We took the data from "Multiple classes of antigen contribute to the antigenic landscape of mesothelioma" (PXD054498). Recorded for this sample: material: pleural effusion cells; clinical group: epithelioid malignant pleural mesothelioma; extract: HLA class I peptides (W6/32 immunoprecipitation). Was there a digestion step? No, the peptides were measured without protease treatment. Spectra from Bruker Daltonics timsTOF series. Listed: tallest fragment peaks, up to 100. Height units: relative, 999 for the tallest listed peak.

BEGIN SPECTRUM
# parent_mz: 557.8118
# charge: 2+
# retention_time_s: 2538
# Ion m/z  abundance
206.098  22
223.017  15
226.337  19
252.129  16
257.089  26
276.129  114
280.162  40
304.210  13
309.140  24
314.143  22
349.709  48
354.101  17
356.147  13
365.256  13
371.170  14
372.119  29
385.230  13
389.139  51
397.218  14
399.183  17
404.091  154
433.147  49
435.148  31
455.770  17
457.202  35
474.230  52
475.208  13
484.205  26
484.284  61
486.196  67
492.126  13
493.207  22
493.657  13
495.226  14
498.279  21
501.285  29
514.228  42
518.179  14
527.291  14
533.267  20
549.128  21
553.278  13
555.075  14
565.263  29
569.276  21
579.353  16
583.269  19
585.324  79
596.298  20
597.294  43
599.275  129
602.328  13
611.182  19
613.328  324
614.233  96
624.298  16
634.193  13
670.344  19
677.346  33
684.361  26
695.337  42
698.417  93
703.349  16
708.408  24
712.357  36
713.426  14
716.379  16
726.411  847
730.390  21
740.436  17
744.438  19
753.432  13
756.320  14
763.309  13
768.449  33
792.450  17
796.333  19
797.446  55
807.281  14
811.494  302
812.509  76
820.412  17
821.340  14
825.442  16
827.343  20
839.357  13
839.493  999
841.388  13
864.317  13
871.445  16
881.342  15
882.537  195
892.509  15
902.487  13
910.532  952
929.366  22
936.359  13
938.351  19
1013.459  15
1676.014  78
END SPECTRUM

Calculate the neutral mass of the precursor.
1113.609 Da; that is (m/z − 1.00728) times 2.

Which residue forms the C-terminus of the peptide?
W (tryptophan).

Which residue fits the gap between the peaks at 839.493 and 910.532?
The residue mass of alanine (A) is 71.037, which matches the gap of 71.039.

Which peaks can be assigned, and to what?
276.129 = y2, 484.284 = b4, 613.328 = b5, 726.411 = b6, 839.493 = b7, 910.532 = b8, 455.770 = b8²⁺, 596.298 = b5-NH3, 708.408 = b6-H2O, 585.324 = a5, 698.417 = a6, 811.494 = a7, 882.537 = a8, 812.509 = a7 13C

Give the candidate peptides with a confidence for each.
VLRDEIIAW
Confidence: confident, 99%
Not ruled out: none